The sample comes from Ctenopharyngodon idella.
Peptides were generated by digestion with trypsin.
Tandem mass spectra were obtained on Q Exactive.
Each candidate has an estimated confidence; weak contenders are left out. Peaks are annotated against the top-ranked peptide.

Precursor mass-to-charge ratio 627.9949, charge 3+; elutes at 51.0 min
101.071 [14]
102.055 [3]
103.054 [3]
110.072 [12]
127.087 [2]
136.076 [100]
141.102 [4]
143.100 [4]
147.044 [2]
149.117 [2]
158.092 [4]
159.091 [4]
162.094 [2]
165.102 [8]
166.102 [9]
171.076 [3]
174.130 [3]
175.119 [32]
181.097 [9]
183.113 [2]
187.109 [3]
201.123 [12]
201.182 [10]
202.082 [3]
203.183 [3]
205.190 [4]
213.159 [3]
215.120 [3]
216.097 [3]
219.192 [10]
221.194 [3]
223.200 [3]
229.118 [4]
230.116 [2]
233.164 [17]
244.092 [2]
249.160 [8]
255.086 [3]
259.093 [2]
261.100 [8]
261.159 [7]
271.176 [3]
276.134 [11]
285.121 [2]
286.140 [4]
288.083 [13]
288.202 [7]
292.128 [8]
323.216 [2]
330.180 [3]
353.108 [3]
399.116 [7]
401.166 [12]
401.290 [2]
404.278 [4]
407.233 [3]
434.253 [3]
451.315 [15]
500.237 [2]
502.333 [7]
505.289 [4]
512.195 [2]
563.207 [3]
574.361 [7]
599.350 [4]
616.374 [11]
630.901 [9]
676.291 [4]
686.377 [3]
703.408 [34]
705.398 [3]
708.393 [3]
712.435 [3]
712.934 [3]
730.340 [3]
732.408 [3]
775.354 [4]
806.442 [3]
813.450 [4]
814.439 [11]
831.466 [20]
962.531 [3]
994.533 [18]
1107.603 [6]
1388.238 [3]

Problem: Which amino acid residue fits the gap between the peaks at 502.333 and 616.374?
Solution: Measured gap 114.041 versus residue mass 114.043: a match to asparagine (N).

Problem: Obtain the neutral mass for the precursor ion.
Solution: 1880.963 Da, the result of (m/z minus 1.00728) times 3.

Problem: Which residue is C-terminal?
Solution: R = arginine.

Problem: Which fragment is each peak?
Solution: 175.119 [y1 +R], 288.202 [y2 +L], 401.290 [y3 +I], 502.333 [y4 +T], 616.374 [y5 +N], 703.408 [y6 +S], 831.466 [y7 +Q], 994.533 [y8 +Y], 1107.603 [y9 +L], 276.134 [b2 +FQ], 563.207 [b5 +DGD], 676.291 [b6 +L], 775.354 [b7 +V], 158.092 [y1-NH3], 271.176 [y2-NH3], 599.350 [y5-NH3], 686.377 [y6-NH3], 813.450 [y7-H2O], 814.439 [y7-NH3], 407.233 [y7-H2O 2+], 201.123 [internal DL-CO], 202.082 [internal SN], 213.159 [internal LV], 216.097 [internal QS], 229.118 [internal DL], 244.092 [internal QD], 286.140 [internal GDL], 288.083 [internal DGD], 292.128 [internal YQ], 401.166 [internal DGDL], 101.071 [imm Q], 136.076 [imm Y]

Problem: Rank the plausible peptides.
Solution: FQDGDLVLYQSNTILR (prob. 99%)

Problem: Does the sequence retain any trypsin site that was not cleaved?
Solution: None present.

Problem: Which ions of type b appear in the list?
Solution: b2, b5, b6 and b7.

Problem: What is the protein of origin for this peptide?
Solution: Glutathione S-transferase (gstP, G8XRJ7), residues 9 to 24; the same sequence is also encoded elsewhere (other genes: 1).